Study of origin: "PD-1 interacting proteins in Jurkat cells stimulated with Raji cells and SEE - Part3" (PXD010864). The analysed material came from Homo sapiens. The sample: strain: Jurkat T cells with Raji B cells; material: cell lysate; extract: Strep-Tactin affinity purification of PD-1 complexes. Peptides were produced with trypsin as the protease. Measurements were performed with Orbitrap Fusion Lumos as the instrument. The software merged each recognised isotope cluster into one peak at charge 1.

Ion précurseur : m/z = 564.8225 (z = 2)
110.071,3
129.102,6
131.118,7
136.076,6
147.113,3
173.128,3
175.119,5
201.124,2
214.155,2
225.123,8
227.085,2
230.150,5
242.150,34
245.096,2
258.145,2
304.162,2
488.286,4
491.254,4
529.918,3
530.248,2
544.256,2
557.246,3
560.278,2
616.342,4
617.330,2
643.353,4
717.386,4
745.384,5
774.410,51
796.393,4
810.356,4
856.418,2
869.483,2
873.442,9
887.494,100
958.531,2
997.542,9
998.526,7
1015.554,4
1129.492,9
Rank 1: IQIGTQAIER
Confidence: 99%
Elemental formula: C48H85N15O16
Monoisotopic mass: 1127.6299 Da
Error: +0.5 ppm
Matched intensity: 71%
Backbone bonds with an ion: 8 of 9
Protein match: E3 ubiquitin-protein ligase UBR4 (UBR4, Q5T4S7)
Species: Homo sapiens
Neutral mass: 1127.630 Da
Order not fixed by the main ion series: A7-I8
What each peak is:
* 175.119 = y(1)
* 214.155 = a(2)
* 225.123 = b(2)-NH3
* 242.150 = b(2)
* 304.162 = y(2)
* 488.286 = y(4)
* 616.342 = y(5)
* 717.386 = y(6)
* 774.410 = y(7)
* 869.483 = y(8)-H2O
* 887.494 = y(8)
* 997.542 = y(9)-H2O
* 998.526 = y(9)-NH3
* 1015.554 = y(9)